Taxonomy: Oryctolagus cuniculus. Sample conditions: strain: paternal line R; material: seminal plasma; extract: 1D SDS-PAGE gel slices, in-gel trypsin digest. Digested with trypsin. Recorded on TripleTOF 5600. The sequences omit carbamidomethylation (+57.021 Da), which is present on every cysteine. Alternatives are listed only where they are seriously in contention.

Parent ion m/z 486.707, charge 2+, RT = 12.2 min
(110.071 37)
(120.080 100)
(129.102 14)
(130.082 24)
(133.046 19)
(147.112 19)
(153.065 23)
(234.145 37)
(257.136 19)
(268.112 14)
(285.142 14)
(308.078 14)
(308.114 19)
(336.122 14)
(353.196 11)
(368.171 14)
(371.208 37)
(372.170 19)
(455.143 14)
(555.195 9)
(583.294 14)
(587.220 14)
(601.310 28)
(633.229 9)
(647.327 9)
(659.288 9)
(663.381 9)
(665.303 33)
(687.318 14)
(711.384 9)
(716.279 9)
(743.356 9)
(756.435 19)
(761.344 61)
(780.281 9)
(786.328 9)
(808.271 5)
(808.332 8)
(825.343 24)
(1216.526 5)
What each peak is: 110.071 is imm(H); 120.080 is imm(F); 129.102 is y1-H2O; 147.112 is y1; 234.145 is y2; 353.196 is y3-H2O; 371.208 is y3; 372.170 is internal FHS; 455.143 is b3; 601.310 is y5-CH4SO; 665.303 is y5; 761.344 is y6-CH4SO; 825.343 is y6
Candidates, best first:
  FCM[+15.9949]FHSK (99%)
Modified residues: oxidation on M3 | Calculated mass: 971.3993 Da | Matched intensity: 56% | Bonds covered: 6 of 6 | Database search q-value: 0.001 | Measured neutral mass: 971.399 Da